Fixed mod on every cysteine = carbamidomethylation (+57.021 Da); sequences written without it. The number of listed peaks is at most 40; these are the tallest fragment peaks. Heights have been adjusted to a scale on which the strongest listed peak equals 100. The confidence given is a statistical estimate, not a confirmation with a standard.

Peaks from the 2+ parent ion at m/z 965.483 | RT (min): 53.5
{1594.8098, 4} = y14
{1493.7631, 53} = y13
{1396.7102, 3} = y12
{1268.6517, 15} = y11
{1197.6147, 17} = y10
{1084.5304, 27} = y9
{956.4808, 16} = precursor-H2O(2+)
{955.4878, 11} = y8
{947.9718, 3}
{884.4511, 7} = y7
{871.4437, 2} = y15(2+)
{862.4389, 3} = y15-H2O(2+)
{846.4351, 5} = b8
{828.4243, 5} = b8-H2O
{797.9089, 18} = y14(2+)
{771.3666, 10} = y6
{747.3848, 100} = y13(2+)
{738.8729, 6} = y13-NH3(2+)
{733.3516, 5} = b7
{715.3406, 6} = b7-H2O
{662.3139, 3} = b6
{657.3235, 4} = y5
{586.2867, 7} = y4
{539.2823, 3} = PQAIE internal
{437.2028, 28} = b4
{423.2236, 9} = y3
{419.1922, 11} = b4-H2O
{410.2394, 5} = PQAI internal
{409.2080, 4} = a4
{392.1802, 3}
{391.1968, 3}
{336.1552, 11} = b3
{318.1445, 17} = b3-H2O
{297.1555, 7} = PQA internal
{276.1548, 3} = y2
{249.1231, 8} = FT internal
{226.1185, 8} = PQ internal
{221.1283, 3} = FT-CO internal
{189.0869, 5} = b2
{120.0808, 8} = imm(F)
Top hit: TSFTPQAIEALNAYFEK 99%
Modifications: none | Formula: C89H132N20O28 | Calculated mass: 1928.9520 Da | Explained intensity: 98% | Residues the ladder does not order: T1-S2, E16-K17

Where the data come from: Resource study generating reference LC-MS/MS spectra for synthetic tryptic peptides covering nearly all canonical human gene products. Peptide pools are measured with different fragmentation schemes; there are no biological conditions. Sample conditions: run type: standard. The fragmentation method was HCD. Source: synthetic peptides.